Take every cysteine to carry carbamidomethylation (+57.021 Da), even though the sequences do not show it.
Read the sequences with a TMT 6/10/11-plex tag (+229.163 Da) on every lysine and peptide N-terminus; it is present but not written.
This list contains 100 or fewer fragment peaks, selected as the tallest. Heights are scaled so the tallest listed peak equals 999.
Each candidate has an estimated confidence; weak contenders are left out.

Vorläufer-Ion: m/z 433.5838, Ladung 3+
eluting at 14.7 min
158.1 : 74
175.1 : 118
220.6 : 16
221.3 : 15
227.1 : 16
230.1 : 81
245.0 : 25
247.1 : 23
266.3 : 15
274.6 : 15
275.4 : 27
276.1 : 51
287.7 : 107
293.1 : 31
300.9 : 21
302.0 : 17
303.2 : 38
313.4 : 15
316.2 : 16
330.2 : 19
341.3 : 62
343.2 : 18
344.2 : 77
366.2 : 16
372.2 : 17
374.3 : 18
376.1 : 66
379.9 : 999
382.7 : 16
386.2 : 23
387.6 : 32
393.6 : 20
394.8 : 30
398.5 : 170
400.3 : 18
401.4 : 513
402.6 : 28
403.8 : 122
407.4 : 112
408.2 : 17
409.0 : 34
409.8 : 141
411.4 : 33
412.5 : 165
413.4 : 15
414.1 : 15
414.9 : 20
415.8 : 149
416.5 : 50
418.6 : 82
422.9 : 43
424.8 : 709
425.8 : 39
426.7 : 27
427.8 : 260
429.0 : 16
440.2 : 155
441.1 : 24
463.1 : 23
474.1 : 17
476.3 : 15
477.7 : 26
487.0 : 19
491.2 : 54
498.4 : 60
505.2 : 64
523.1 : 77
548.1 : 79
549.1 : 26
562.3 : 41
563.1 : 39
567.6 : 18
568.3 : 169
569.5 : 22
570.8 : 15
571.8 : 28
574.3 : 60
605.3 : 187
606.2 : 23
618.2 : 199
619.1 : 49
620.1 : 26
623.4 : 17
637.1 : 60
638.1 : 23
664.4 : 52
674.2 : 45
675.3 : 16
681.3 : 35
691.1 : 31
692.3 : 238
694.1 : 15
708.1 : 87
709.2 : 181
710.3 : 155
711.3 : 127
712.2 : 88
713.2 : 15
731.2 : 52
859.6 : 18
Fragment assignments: y1 175.1, y2 303.2, y3 440.2, y4 568.3, y5 681.3, y5(2+) 341.3, b3 505.2, b4 618.2, b2-H2O 386.2, precursor-H2O(3+) 427.8, y3 M+1 441.1, y4 M+1 569.5, b4 M+1 619.1
Proposed sequence: SSTLIQHQR
Reliability: 98%
Formula: C52[13C]4H96N17[15N]O17
Precursor error: -0.7 ppm
Intensity explained: 16%
Backbone bonds with an ion: 6 of 8
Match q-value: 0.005
Precursor neutral mass: 1297.730 Da

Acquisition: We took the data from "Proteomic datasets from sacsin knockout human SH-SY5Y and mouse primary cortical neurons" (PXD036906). The sample was obtained from Mus musculus. The peptides result from digestion with trypsin. Ion dissociation was performed by CID. Low-resolution MS/MS; allow 0.5 m/z on fragment masses.